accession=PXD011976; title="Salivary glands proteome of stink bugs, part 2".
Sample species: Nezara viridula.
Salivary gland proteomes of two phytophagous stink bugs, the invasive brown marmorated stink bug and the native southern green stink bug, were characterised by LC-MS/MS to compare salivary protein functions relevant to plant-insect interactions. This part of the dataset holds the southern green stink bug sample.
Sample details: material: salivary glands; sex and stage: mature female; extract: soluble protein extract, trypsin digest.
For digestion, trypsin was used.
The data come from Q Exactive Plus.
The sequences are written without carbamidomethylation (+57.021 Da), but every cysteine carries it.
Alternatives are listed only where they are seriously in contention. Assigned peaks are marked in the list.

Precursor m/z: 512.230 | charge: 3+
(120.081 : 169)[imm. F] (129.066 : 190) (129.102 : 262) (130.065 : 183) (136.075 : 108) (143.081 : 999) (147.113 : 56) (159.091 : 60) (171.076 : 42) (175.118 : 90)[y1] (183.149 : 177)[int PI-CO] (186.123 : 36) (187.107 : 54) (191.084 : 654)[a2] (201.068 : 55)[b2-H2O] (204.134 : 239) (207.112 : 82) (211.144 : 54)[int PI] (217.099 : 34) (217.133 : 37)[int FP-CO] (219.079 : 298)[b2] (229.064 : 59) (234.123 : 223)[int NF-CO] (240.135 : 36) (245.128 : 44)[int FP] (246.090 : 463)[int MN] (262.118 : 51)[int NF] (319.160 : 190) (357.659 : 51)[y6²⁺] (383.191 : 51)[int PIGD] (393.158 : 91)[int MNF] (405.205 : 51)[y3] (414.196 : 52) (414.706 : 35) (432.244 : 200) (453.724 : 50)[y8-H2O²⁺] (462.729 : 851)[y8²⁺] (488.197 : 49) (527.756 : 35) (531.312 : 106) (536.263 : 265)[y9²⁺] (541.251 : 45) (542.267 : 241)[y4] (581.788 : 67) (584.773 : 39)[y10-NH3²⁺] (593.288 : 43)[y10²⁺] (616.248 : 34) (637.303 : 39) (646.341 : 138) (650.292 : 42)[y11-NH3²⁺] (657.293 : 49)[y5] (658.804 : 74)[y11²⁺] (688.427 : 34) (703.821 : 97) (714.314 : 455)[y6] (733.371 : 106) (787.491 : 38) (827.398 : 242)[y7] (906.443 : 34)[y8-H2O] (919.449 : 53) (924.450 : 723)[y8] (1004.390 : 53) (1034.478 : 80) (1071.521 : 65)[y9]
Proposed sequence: SMMNFPIGDHTER
Conf.: almost certain
PTMs: none
Elemental formula: C64H99N19O21S2
Explained intensity: 60%
Bonds covered: 10 of 12
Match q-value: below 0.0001
Taxon: Nezara viridula
Order not shown by the fragments: S1-M2, T11-E12